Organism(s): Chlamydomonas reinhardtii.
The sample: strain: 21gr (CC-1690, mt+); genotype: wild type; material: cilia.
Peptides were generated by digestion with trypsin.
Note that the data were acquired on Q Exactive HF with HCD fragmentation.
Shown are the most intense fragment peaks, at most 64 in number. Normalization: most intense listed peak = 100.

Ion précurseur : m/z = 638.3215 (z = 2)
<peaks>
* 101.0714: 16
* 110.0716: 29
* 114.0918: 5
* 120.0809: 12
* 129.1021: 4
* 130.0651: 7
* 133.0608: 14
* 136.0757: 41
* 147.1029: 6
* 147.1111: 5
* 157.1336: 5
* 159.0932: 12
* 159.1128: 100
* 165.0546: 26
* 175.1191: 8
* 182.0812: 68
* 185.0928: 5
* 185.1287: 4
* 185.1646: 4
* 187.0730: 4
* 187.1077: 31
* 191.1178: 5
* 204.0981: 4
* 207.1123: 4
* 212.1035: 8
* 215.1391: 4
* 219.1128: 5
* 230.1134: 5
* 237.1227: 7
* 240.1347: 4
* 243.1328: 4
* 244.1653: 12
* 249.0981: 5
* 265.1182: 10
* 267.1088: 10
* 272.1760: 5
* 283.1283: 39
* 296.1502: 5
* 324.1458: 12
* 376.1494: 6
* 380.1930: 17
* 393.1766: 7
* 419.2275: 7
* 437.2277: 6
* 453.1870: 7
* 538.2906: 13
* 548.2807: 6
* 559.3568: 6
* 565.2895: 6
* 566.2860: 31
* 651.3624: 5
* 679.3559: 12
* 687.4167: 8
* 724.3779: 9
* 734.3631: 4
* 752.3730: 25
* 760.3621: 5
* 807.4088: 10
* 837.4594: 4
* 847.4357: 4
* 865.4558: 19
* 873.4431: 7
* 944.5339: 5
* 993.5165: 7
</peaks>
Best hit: SVLEHWLQTY (99%)
Modified residues: none; Chemical formula: C60H86N14O17; Theoretical neutral mass: 1274.6295 Da; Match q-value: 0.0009
Assignments:
y1 182.0812
y2 283.1283
b2 187.1077
b6 752.3730
b7 865.4558
b8 993.5165
y2-18 265.1182
y3-18 393.1766
b5-18 548.2807
b6-18 734.3631
a2 159.1128
a6 724.3779
a7 837.4594
int QT-18 212.1035
int LE-28 215.1391
int QT 230.1134
int LE 243.1328
int EH-18 249.0981
int EH 267.1088
int HW-28 296.1502
int HW 324.1458
int LEH 380.1930
int HWL 437.2277
int EHW 453.1870
int HWLQ 565.2895
Q immonium 101.0714
H immonium 110.0716
Y immonium 136.0757
W immonium 159.0932